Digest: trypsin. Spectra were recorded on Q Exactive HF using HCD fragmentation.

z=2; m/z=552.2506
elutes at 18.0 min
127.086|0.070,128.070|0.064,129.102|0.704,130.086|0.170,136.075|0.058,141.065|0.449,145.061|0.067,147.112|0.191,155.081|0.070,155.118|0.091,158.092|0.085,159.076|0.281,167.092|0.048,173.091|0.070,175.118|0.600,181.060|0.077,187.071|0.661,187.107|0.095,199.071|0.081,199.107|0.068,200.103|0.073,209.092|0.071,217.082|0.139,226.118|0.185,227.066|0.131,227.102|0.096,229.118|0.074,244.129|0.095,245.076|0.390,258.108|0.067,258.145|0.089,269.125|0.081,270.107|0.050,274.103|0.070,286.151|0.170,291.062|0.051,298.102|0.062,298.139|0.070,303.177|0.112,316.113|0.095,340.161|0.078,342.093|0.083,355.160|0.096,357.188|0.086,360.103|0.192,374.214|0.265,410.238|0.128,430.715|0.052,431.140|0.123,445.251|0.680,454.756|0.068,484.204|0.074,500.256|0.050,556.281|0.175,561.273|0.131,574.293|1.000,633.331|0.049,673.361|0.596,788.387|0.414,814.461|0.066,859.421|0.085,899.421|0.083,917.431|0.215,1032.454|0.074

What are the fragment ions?
* 574.293 = y5
* 445.251 = y4
* 187.071 = b2
* 175.118 = y1
* 673.361 = y6
* 788.387 = y7
* 245.076 = int DE
* 159.076 = a2
* 374.214 = y3
* 917.431 = y8
* 360.103 = int DED
* 556.281 = y5-H2O
* 286.151 = y2-NH3
* 217.082 = int DE-CO
* 227.066 = int DE-H2O
* 431.140 = b4
* 303.177 = y2
* 316.113 = b3
* 357.188 = y3-NH3
* 158.092 = y1-NH3
* 342.093 = int DED-H2O
* 899.421 = y8-H2O
* 229.118 = int VE
* 1032.454 = y9
* 200.103 = int AQ
* 298.102 = b3-H2O

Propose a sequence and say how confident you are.
ADEDVEAAQR (confidence 99%)

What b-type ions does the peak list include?
b2, b3 and b4.

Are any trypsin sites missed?
No, none.

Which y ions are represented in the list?
y1, y2, y3, y4, y5, y6, y7, y8 and y9.

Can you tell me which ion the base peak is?
What appears at m/z 574.293 is y5, namely the last 5 residues (EAAQR), charge 1+.